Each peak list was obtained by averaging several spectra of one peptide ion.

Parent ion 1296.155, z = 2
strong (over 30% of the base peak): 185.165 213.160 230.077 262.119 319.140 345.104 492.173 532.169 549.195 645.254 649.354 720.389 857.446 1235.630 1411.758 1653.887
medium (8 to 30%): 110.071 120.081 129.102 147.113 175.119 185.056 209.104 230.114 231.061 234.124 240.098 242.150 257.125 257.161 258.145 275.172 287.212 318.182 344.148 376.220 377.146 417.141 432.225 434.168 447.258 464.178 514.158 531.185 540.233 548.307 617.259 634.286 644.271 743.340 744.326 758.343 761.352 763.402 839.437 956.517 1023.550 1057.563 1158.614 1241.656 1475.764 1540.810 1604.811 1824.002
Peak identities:
mz,ion
147.113,y1
275.172,y2
376.220,y3
447.258,y4
548.307,y5
649.354,y6
720.389,y7
857.446,y8
956.517,y9
1057.563,y10
1158.614,y11
1475.764,y14
1604.811,y15
213.160,b2
761.352,b7
129.102,y1-H2O
257.161,y2-H2O
258.145,y2-NH3
839.437,y8-H2O
1241.656,y12-CH4SO
1411.758,y14-CH4SO
1540.810,y15-CH4SO
1653.887,y16-CH4SO
1824.002,y18-CH4SO
540.233,b5-NH3
743.340,b7-H2O
744.326,b7-NH3
185.165,a2
318.182,internal FGI
319.140,internal NFG
344.148,internal IN[+0.9840]D
345.104,internal N[+0.9840]DN
377.146,internal DNF
432.225,internal NFGI
434.168,internal DNFG
492.173,internal N[+0.9840]DNF
110.071,imm(H)
120.081,imm(F)
Assignment: VIN[+0.9840]DNFGIIEGLM[+15.9949]TTVHATTATQK, probability 0.70 / VINDN[+0.9840]FGIIEGLM[+15.9949]TTVHATTATQK, probability 0.30

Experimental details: The sample is from Escherichia coli. Fragmentation was carried out by HCD.